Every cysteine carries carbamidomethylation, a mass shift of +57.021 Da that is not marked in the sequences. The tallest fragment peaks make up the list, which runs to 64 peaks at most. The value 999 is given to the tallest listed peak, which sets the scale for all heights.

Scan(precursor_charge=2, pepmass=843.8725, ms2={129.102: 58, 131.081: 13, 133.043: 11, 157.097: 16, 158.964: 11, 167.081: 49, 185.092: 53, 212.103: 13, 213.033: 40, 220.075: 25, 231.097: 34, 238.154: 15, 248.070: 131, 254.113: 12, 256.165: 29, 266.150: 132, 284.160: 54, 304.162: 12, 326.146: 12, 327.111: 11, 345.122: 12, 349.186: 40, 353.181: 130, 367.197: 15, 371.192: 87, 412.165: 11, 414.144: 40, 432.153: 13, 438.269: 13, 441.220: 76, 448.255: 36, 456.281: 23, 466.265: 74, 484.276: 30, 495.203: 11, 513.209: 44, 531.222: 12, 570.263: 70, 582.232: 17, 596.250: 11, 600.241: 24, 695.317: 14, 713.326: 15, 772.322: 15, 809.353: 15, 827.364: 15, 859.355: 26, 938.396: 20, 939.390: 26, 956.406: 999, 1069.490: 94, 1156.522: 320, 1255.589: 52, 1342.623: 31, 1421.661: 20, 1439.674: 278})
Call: SCPSVSIPSSDEHRE - almost certain
Formula: C67H107N21O28S
Precursor mass error: -0.6 ppm
Share of listed intensity explained: 80%
Measured neutral mass: 1685.730 Da
Residues the ladder does not order: S1-C2, S10-D11, R14-E15
Fragment assignments:
133.043 → C(cam) immonium
157.097 → int(PS-CO)
167.081 → int(PS-H2O)
185.092 → int(PS)
220.075 → a2
248.070 → b2
266.150 → int(PSV-H2O)
284.160 → int(PSV)
304.162 → y2
327.111 → b3-H2O
345.122 → b3
371.192 → int(PSVS)
414.144 → b4-H2O
432.153 → b4
441.220 → y3
484.276 → int(PSVSI)
513.209 → b5-H2O
531.222 → b5
570.263 → y4
600.241 → b6-H2O
713.326 → b7-H2O
772.322 → y6
859.355 → y7
938.396 → y8-H2O
956.406 → y8
1069.490 → y9
1156.522 → y10
1255.589 → y11
1342.623 → y12
1421.661 → y13-H2O
1439.674 → y13

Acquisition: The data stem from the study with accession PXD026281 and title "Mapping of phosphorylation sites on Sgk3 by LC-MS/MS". Sample origin: Homo sapiens. The study maps phosphorylation sites on recombinant human Sgk3 kinase purified from two expression hosts, insect Sf9 cells and human HEK 293T cells, to check stimulation loop, turn motif and hydrophobic motif phosphorylation. Each purified protein was digested with GluC and analysed by LC-MS/MS. Affinity- and ion-exchange-purified Sgk3 was reduced, alkylated with iodoacetamide, digested with GluC in urea/ammonium bicarbonate, and desalted on C18 stagetips. Nano-LC on a C18 column with a 60 min gradient, then data-dependent HCD on a Q Exactive HF or HF-X. Conditions of this sample: strain: HEK 293T cells (expression host); material: purified recombinant Sgk3 protein; extract: GluC digest. Proteolytic enzyme: Glu-C. Peaks come from MaxQuant's processed lists, in which most multiply charged fragments are given as 1+.